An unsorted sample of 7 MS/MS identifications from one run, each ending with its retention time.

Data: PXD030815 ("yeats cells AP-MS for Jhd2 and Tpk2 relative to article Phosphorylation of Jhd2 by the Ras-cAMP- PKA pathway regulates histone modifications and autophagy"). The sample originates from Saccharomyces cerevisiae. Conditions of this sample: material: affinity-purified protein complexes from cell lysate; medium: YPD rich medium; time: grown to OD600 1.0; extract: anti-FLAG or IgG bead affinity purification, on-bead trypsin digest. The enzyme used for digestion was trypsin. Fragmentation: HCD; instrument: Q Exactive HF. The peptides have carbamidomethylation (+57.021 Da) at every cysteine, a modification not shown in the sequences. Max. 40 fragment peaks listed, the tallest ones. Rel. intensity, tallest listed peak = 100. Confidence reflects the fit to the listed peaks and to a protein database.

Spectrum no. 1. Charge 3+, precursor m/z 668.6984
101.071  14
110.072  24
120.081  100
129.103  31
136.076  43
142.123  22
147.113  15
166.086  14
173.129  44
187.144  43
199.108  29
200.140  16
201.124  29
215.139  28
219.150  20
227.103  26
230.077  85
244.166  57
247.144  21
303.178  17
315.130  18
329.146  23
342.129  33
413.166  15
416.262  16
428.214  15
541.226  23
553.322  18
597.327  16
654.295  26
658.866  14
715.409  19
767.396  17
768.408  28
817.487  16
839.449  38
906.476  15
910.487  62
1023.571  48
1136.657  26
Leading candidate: LTPEDAQLLLAANTHLGAR
ID confidence: firm, 99%
Explained peaks: {"101.071": "imm(Q)", "110.072": "imm(H)", "187.144": "a2", "215.139": "b2", "303.178": "y3", "315.130": "int. DAQ", "342.129": "int. PED", "413.166": "int. PEDA", "416.262": "y4", "428.214": "int. DAQL", "541.226": "int. PEDAQ", "553.322": "y5", "597.327": "y17^3+", "768.408": "y7", "839.449": "y8", "910.487": "y9", "1023.571": "y10", "1136.657": "y11"}
RT (min): 53.6

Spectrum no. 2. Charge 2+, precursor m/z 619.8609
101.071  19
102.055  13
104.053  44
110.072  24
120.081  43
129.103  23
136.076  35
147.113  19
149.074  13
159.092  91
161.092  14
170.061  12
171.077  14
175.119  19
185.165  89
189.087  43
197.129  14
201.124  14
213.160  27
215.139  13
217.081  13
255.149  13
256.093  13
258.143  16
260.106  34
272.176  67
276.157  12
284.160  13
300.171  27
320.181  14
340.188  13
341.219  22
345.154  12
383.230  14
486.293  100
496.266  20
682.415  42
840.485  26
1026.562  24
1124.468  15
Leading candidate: LVWGTPVPLEK
ID confidence: firm, 99%
Explained peaks: {"102.055": "imm(E)", "129.103": "y1-18", "147.113": "y1", "159.092": "imm(W)", "185.165": "a2", "197.129": "int. PV", "213.160": "b2", "258.143": "y2-18", "276.157": "y2", "340.188": "int. PLE", "345.154": "int. WGT", "383.230": "y7-18^2+", "486.293": "y4", "682.415": "y6", "840.485": "y8", "1026.562": "y9"}
RT (min): 45.2

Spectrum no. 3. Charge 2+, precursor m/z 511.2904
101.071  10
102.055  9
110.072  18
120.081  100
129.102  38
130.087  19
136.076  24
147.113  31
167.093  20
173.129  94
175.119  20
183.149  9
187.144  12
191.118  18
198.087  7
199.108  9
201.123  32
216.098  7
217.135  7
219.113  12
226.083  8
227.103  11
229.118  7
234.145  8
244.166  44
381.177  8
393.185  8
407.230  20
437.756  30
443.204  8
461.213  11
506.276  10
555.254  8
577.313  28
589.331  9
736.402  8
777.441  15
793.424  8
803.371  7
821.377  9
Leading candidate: FPELKPYK
ID confidence: firm, 98%
Explained peaks: {"102.055": "imm(E)", "120.081": "imm(F)", "129.102": "y1-18", "130.087": "y1-17", "136.076": "imm(Y)", "147.113": "y1", "217.135": "a2", "407.230": "y3", "437.756": "y7^2+", "777.441": "y6"}
RT (min): 14.3

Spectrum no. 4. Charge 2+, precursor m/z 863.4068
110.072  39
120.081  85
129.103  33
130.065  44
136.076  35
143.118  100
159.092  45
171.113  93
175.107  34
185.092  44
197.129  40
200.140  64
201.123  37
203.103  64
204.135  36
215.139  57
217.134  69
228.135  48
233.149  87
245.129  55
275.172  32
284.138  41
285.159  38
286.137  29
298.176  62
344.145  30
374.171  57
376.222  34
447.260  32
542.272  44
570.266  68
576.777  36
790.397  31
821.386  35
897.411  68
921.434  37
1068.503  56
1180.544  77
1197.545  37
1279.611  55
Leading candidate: AVNPFEFMEDVATAGK
ID confidence: good, 90%
Explained peaks: {"120.081": "imm(F)", "129.103": "y1-18", "143.118": "a2", "171.113": "b2", "204.135": "y2", "275.172": "y3", "285.159": "b3", "286.137": "int. DVA", "344.145": "int. EDV", "374.171": "int. PFE", "376.222": "y4", "447.260": "y5", "790.397": "y8", "921.434": "y9", "1068.503": "y10", "1197.545": "y11"}
RT (min): 58.9

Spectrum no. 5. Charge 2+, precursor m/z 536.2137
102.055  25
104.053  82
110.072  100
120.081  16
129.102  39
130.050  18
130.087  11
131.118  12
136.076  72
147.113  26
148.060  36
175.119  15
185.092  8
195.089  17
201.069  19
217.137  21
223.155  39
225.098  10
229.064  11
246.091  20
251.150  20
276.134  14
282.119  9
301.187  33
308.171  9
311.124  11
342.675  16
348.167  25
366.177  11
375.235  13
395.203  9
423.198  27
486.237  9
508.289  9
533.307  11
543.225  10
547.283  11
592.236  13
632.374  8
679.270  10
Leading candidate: MNFSHGSYE
ID confidence: firm, 99%
Explained peaks: {"102.055": "imm(E)", "104.053": "imm(M)", "110.072": "imm(H)", "120.081": "imm(F)", "130.050": "y1-18", "136.076": "imm(Y)", "148.060": "y1", "195.089": "int. HG", "225.098": "int. SH", "229.064": "b2-17", "246.091": "b2", "282.119": "int. SHG", "311.124": "y2", "592.236": "y5", "679.270": "y6"}
RT (min): 12.8

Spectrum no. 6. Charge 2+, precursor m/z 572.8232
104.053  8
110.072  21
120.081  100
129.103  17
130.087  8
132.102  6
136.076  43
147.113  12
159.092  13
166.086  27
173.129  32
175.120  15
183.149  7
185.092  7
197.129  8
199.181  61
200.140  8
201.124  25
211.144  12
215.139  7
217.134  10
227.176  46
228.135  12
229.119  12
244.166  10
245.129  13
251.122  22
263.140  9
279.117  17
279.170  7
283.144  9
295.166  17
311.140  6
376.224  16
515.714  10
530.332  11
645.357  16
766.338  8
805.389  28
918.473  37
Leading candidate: LLLCDELLR
ID confidence: firm, 99%
Explained peaks: {"175.120": "y1", "199.181": "a2", "227.176": "b2", "530.332": "y4", "645.357": "y5", "805.389": "y6", "918.473": "y7"}
RT (min): 51.6

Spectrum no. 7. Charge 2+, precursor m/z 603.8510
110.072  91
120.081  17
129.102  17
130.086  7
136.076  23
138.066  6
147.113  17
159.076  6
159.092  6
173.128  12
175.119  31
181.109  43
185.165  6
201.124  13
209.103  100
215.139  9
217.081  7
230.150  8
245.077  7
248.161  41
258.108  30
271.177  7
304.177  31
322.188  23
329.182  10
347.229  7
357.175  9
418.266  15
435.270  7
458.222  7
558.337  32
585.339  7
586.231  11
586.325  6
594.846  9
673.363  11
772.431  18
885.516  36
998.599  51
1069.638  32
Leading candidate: HAILVDNGVLR
ID confidence: firm, 99%
Explained peaks: {"110.072": "imm(H)", "175.119": "y1", "181.109": "a2", "209.103": "b2", "271.177": "y2-17", "304.177": "b3-18", "322.188": "b3", "435.270": "b4", "558.337": "y5", "594.846": "precursor-18^2+", "673.363": "y6", "772.431": "y7", "885.516": "y8", "998.599": "y9", "1069.638": "y10"}
RT (min): 16.5